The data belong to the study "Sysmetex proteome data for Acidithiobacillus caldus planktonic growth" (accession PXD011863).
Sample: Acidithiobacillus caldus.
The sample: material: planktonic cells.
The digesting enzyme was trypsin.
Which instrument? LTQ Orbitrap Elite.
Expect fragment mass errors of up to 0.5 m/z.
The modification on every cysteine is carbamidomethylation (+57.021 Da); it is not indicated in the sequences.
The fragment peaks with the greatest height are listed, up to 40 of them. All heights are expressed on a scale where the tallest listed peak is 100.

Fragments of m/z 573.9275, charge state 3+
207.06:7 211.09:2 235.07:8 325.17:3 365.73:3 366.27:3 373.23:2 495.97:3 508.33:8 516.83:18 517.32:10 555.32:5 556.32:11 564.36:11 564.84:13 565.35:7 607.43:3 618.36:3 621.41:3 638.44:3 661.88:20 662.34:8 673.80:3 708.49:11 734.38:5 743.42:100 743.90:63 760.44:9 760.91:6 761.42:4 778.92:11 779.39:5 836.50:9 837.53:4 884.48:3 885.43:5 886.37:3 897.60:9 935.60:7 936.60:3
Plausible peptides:
#1 YAYSCLDYDTLAHK, 90%
Modified residues: only the fixed ones | Theoretical neutral mass: 1718.7610 Da | Mass error: -0.2 ppm | Matched intensity: 35% | Bonds covered: 3 of 13 | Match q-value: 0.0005 | Neutral mass: 1718.761 Da
Identified fragments: 207.06 -> a2, 235.07 -> b2, 661.88 -> y11++, 743.42 -> y12++, 778.92 -> y13++